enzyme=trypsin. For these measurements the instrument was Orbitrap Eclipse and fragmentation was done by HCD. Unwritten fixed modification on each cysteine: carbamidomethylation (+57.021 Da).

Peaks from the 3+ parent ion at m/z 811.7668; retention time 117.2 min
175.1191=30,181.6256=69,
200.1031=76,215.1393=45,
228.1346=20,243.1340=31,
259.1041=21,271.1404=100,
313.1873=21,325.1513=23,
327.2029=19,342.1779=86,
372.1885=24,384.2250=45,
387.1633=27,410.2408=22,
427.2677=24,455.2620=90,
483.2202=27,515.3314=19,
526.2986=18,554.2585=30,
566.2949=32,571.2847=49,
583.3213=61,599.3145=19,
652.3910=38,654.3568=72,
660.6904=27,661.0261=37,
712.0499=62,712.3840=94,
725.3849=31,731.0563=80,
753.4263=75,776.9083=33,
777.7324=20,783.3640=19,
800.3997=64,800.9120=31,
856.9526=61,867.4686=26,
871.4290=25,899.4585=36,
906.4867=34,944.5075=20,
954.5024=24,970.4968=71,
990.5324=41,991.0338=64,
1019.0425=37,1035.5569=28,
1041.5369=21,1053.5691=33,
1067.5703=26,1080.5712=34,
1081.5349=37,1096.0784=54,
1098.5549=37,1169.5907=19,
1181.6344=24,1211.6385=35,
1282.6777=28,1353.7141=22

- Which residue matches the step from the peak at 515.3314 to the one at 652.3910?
  Gap: 137.0596 | Match: histidine (H) | Residue mass: 137.0589

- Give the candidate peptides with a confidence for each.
  1. LEGPGPAVLYQEVDEAIHQLVR, probability 0.99

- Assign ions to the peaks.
  - 175.1191: y1
- 215.1393: a2
- 243.1340: b2
- 515.3314: y4
- 652.3910: y5
- 712.0499: y19^3+
- 712.3840: y19^3+ 13C
- 731.0563: y20^3+
- 856.9526: y14^2+
- 906.4867: y15^2+
- 990.5324: y17^2+
- 991.0338: y17^2+ 13C
- 1019.0425: y18^2+
- 1067.5703: y19^2+
- 1080.5712: y9
- 1096.0784: y20^2+
- 1353.7141: b13